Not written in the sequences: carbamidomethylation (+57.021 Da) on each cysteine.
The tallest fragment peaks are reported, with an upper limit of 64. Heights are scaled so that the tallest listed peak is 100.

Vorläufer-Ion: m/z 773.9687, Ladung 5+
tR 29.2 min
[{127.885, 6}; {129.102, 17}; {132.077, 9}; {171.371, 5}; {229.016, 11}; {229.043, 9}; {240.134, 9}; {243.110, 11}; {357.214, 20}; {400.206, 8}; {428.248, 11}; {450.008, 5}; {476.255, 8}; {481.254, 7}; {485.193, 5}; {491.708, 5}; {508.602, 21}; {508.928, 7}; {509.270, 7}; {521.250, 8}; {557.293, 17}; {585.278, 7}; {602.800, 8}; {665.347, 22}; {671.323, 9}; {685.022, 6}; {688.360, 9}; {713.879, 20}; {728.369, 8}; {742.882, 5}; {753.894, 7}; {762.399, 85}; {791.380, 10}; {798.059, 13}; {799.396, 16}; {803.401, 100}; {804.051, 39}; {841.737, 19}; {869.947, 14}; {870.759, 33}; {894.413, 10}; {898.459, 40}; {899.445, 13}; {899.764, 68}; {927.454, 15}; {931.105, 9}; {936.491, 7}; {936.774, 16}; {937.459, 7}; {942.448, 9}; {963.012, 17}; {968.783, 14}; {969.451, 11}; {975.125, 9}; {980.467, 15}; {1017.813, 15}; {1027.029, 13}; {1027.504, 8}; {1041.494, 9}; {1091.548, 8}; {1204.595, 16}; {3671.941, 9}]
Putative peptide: KEVAENQQNQSSDPEEEKGSQPPPAAESQSSLRRQ, high
Elemental formula: C156H253N51O64 | Theoretical neutral mass: 3864.8110 Da | Mass error: -1.0 ppm | Share of listed intensity explained: 66% | Bonds covered: 18 of 34 | Protein: Band 4.1-like protein 2 (EPB41L2, O43491) | Order not fixed by the main ion series: K1-V3, N6-Q7, P14-E15, E17-K18, S20-Q21, P24-E27, S28-Q35
Marked peaks: 240.13 = b2-H2O, 243.11 = int. NQ, 357.21 = b3, 400.21 = b7^2, 428.25 = b4, 476.26 = y13^3, 481.25 = y8^2, 508.60 = y14^3, 521.25 = b9^2, 557.29 = b5, 585.28 = b10^2, 665.35 = y12^2, 685.02 = y19^3, 713.88 = y13^2, 753.89 = y14-NH3^2, 762.40 = y14^2, 799.40 = b7, 803.40 = y22^3, 841.74 = y23^3, 869.95 = y16^2, 870.76 = y24^3, 898.46 = y17^2, 899.76 = y25^3, 927.45 = b8, 942.45 = y26^3, 980.47 = y27^3, 1027.03 = y19^2, 1041.49 = b9, 1091.55 = y20^2, 1204.60 = y22^2

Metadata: Source species: Homo sapiens. Experimental condition: material: frontal cortex; clinical group: Alzheimer's disease. Protease: Lys-N. Instrument = Orbitrap Eclipse; fragmentation = HCD.